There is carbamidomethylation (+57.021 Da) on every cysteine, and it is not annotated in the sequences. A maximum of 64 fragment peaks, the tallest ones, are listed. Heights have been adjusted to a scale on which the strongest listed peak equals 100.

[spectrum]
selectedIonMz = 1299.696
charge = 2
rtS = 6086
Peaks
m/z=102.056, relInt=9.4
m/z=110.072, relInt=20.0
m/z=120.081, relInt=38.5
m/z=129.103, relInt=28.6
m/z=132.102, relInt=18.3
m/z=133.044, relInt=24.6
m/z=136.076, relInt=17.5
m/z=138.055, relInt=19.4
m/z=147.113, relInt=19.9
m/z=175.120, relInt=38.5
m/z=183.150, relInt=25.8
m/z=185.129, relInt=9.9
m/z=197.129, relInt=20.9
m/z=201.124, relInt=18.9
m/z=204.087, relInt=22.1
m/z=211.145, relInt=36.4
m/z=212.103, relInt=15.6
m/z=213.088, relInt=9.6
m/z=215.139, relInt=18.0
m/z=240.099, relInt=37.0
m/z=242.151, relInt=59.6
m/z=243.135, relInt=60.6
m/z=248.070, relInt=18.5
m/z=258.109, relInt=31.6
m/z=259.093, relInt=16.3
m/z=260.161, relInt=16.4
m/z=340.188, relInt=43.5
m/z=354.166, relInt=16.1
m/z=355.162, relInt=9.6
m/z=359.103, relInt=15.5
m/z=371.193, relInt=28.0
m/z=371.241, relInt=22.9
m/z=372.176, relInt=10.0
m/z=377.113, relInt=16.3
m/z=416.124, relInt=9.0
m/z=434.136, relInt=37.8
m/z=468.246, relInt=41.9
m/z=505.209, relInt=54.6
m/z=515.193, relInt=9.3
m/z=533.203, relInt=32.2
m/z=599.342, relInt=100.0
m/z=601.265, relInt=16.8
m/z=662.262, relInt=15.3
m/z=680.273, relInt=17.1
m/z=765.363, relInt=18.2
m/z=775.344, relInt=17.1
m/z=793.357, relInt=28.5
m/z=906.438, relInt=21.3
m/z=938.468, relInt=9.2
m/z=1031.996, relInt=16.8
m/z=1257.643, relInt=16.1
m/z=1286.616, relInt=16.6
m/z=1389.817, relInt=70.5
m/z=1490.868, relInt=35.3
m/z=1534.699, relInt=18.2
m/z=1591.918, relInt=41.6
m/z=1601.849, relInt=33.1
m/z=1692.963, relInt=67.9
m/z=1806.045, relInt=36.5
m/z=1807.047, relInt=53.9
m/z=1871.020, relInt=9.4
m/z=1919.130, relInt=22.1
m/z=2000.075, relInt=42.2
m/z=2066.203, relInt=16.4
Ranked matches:
1) CSEGVFLLTTTPRPVIVEPLEQL: 99%
Mods: only the fixed ones
Calculated mass: 2597.3775 Da
Explained intensity: 76%
Protein match: Splicing factor, proline- and glutamine-rich (SFPQ, P23246)
Protein's organism: Homo sapiens
Stretches of unproven order: C1-S2, P12-V17, P19-E21
Identified fragments: y1+ at 132.102 | y2+ at 260.161 | y5+ at 599.342 | y12+ at 1389.817 | y13+ at 1490.868 | y14+ at 1591.918 | y15+ at 1692.963 | y16+ at 1806.045 | y17+ at 1919.130 | y18+ at 2066.203 | b2+ at 248.070 | b3+ at 377.113 | b4+ at 434.136 | b5+ at 533.203 | b6+ at 680.273 | b7+ at 793.357 | b8+ at 906.438 | b17+ at 1871.020 | b18+ at 2000.075 | y2-H2O+ at 242.151 | y2-NH3+ at 243.135 | y3-H2O+ at 371.193 | y3-NH3+ at 372.176 | b3-H2O+ at 359.103 | b4-H2O+ at 416.124 | b5-H2O+ at 515.193 | b6-H2O+ at 662.262 | b7-H2O+ at 775.344 | a1+ at 133.044 | a5+ at 505.209 | a7+ at 765.363 | internal PL-CO at 183.150 | internal PV at 197.129 | internal PL at 211.145 | internal LT at 215.139 | internal EQ-H2O at 240.099 | internal EQ at 258.109 | internal EPL at 340.188 | internal PLEQ at 468.246 | imm E at 102.056 | imm F at 120.081 | y16+ 13C at 1807.047

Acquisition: The sample comes from Homo sapiens. Experimental condition: material: kidney tissue; method: LC-MS/MS, Q Exactive HF. Fragment ions were generated by HCD.